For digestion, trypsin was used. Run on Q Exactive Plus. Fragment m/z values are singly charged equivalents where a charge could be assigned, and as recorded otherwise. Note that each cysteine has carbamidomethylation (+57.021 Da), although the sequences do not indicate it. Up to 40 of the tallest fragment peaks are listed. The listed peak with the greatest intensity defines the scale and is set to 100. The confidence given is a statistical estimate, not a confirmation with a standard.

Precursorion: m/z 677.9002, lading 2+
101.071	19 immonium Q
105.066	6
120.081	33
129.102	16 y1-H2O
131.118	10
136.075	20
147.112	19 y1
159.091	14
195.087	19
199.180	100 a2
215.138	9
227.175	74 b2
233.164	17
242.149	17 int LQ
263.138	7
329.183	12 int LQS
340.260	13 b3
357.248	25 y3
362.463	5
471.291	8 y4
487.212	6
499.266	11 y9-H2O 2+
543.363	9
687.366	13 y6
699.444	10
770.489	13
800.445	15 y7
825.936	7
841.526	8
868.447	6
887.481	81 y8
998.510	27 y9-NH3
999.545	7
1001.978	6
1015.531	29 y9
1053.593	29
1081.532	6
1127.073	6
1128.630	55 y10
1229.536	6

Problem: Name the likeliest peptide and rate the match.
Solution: IILQSISENPLK, probability 0.99

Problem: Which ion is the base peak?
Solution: Peak m/z 199.180 -> a2: the first 2 residues (II), charge 1+, minus CO.

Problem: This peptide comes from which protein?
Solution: Putative lumazine-binding (SAMN05444388_115115, A0A1M5V332), residues 50 to 61.

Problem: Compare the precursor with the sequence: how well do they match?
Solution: The calculated m/z equals 677.9007; accordingly, the error equals -0.7 ppm.